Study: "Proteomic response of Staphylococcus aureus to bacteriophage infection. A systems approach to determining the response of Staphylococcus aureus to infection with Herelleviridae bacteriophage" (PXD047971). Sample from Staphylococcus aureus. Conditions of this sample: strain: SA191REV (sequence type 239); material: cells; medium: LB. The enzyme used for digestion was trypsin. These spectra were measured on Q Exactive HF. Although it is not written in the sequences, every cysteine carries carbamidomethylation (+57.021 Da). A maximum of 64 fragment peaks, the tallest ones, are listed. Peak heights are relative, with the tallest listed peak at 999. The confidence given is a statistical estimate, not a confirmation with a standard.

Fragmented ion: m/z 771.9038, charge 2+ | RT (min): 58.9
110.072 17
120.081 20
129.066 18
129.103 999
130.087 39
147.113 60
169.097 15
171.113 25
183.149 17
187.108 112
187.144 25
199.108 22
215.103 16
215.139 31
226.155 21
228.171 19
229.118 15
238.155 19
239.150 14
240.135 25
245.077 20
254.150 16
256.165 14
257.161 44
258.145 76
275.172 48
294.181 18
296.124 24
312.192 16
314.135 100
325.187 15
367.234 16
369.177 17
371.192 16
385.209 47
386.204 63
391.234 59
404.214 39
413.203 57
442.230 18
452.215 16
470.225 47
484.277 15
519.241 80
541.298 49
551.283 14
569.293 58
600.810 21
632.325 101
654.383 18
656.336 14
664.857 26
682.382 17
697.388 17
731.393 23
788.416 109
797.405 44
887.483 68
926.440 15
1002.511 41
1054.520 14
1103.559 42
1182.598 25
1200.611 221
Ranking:
- DVKPTDVGVLDEQK | confident, 99%
Theoretical neutral mass: 1541.7937 Da; Intensity explained: 81%; Bonds covered: 12 of 13; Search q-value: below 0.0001; Source protein: Sortase (srtA, Q9S446); Residues: 160-173; Species: Staphylococcus aureus; Neutral mass: 1541.793 Da; Stretches of unproven order: D1-V2
Matched peaks: 147.113 [y1]; 275.172 [y2]; 404.214 [y3]; 519.241 [y4]; 632.325 [y5]; 731.393 [y6]; 788.416 [y7]; 887.483 [y8]; 1002.511 [y9]; 1103.559 [y10]; 1200.611 [y11]; 600.810 [y11(2+)]; 664.857 [y12(2+)]; 215.103 [b2]; 541.298 [b5]; 129.103 [y1-H2O]; 130.087 [y1-NH3]; 257.161 [y2-H2O]; 258.145 [y2-NH3]; 386.204 [y3-H2O]; 1182.598 [y11-H2O]; 325.187 [b3-H2O]; 187.108 [a2]; 256.165 [internal VGV]; 296.124 [internal PTD-H2O]; 314.135 [internal PTD]; 371.192 [internal DVGV]; 385.209 [internal GVLD]; 413.203 [internal PTDV]; 442.230 [internal KPTD]; 470.225 [internal PTDVG]; 569.293 [internal PTDVGV]